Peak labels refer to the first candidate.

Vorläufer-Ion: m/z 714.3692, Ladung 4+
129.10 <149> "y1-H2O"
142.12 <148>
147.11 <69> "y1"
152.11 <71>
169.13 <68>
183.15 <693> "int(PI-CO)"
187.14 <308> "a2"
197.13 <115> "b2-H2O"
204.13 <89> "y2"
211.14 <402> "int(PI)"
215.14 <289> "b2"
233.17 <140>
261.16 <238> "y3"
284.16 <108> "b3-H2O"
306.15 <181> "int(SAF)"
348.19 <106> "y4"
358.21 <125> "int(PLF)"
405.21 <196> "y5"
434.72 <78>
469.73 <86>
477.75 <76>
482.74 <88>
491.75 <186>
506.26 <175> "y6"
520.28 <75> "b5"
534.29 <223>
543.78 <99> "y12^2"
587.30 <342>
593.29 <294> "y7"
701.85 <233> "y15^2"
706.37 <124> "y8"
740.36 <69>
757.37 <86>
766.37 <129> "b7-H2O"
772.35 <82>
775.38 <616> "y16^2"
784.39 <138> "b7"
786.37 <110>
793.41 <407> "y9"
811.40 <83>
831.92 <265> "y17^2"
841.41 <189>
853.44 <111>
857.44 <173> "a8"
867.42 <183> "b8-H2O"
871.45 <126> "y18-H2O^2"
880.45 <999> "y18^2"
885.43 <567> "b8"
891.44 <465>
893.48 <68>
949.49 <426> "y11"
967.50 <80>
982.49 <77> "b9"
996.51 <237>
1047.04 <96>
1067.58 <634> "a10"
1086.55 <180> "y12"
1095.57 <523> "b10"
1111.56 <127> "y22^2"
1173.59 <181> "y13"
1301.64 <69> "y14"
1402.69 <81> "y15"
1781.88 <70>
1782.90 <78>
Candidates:
1) LTSAFIETPIPLFTQSHGVSLSTGSGGK, carrying a sodium ion in place of a proton (+21.982 Da) at an undetermined site (90%)
Taxon: Homo sapiens
Neutral mass: 2853.448 Da

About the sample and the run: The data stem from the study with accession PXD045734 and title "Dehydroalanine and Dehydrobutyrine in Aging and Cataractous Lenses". The sample was obtained from Homo sapiens. Sample details: material: lens fiber cells; extract: urea-insoluble fraction. Proteolysis: trypsin. The instrument was Q Exactive, and the fragmentation method was HCD.